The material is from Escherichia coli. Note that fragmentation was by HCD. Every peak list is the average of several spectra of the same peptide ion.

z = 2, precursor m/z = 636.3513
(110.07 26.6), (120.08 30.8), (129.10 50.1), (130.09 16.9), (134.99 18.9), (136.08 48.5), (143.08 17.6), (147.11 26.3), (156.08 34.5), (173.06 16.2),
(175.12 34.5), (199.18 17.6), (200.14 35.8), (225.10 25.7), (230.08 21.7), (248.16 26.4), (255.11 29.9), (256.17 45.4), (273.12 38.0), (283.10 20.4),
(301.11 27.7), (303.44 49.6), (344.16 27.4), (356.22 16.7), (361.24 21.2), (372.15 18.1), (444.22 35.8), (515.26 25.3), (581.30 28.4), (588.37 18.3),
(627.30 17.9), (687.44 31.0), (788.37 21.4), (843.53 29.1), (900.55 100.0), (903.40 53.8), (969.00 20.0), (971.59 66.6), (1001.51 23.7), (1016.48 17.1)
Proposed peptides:
1) GN(deam)GAAGGVVNIITK (confident)
Modifications: deamidation on N2 | Chemical formula: C54H94N16O19 | Theoretical neutral mass: 1270.6881 Da | Explained intensity: 49% | Cleavages seen: 10 of 13 | Organism: Escherichia coli | Stretches of unproven order: G1-N2, G7-V8, N10-I11
Fragment matches: y1-H2O at 129.10; y1-NH3 at 130.09; y1 at 147.11; b2 at 173.06; b3 at 230.08; y2 at 248.16; int GVV at 256.17; a4 at 273.12; b4-H2O at 283.10; b4 at 301.11; a5 at 344.16; y3 at 361.24; b5 at 372.15; y5 at 588.37; y6 at 687.44; y8 at 843.53; y9 at 900.55; y10 at 971.59